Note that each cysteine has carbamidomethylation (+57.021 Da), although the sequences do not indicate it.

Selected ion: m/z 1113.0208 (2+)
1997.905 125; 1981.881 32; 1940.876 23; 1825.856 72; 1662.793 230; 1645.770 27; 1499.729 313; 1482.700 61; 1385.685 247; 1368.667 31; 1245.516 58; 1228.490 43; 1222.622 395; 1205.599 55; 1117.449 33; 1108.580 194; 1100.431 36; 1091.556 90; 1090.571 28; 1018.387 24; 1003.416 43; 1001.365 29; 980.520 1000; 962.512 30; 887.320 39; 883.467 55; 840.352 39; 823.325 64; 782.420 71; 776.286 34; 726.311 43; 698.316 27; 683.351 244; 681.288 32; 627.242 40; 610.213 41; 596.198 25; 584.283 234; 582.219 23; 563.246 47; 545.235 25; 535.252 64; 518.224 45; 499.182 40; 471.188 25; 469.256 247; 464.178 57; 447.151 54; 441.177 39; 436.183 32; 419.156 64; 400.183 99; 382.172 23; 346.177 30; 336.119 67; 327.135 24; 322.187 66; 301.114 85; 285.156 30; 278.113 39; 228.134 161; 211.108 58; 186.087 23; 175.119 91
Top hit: VQGDYYNYNQPTVVDFFR
How sure: 99%
Could also be: none
Calculated mass: 2224.0225 Da
Precursor error: +2.0 ppm
Intensity explained: 90%
Bonds covered: 16 of 17
Taxon: Cupriavidus necator
Measured neutral mass: 2224.027 Da
Peak labels: 175.119 (y1), 322.187 (y2), 469.256 (y3), 584.283 (y4), 683.351 (y5), 782.420 (y6), 883.467 (y7), 980.520 (y8), 1108.580 (y9), 1222.622 (y10), 1385.685 (y11), 1499.729 (y12), 1662.793 (y13), 1825.856 (y14), 1940.876 (y15), 1997.905 (y16), 228.134 (b2), 285.156 (b3), 400.183 (b4), 563.246 (b5), 726.311 (b6), 840.352 (b7), 1003.416 (b8), 1117.449 (b9), 1245.516 (b10), 962.512 (y8-H2O), 1090.571 (y9-H2O), 1091.556 (y9-NH3), 1205.599 (y10-NH3), 1368.667 (y11-NH3), 1482.700 (y12-NH3), 1645.770 (y13-NH3), 211.108 (b2-NH3), 382.172 (b4-H2O), 545.235 (b5-H2O), 823.325 (b7-NH3), 1100.431 (b9-NH3), 1228.490 (b10-NH3), 535.252 (a5), 698.316 (a6), 186.087 (QG internal), 278.113 (YN internal), 301.114 (QGD internal), 327.135 (YY internal), 336.119 (GDY internal), 441.177 (YYN internal), 464.178 (QGDY internal), 499.182 (GDYY internal)

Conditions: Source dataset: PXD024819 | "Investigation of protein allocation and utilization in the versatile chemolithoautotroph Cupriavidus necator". Sample organism: Cupriavidus necator H16. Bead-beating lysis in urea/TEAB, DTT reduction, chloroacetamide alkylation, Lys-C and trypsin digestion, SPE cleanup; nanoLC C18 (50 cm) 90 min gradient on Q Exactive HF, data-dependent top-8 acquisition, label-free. Sample conditions: strain: H16 (DSM 428); genome: GCA_000009285.2; material: whole cells; setting: chemostat steady state; medium: minimal medium, ammonium limitation (fructose carbon source); dilution rate: 0.25 per hour. The digestion used trypsin. Spectra from Q Exactive HF, fragmentation method HCD.